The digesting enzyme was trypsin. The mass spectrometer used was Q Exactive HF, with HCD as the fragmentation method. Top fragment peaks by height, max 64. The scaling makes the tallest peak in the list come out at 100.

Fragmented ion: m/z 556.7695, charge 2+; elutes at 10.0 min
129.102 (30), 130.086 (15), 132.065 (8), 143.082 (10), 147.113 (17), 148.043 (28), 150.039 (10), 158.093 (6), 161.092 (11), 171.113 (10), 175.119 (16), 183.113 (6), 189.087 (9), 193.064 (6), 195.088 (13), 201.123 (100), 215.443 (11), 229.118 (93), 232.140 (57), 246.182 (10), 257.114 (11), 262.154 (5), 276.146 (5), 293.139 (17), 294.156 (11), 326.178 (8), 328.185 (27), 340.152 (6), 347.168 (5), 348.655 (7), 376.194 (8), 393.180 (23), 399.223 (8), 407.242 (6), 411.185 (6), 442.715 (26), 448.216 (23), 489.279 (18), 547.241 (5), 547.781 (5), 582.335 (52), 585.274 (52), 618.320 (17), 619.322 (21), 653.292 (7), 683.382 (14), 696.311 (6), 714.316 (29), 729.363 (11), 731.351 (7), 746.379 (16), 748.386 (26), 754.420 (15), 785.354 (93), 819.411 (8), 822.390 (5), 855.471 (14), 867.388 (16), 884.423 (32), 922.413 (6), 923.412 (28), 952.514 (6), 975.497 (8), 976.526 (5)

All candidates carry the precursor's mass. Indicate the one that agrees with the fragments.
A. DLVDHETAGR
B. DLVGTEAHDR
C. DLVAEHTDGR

C, peptide DLVAEHTDGR. Looking at matched b and y ions, we get 8 for A, 7 for B and 14 for C.

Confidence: confident
Fragment assignments: {"175.119": "y_1", "232.140": "y_2", "347.168": "y_3", "448.216": "y_4", "585.274": "y_5", "293.139": "y_5^2+", "714.316": "y_6", "785.354": "y_7", "393.180": "y_7^2+", "884.423": "y_8", "442.715": "y_8^2+", "229.118": "b_2", "328.185": "b_3", "399.223": "b_4", "158.093": "y_1-NH3", "696.311": "y_6-H2O", "348.655": "y_6-H2O^2+", "867.388": "y_8-NH3", "201.123": "a_2", "171.113": "int(VA)"}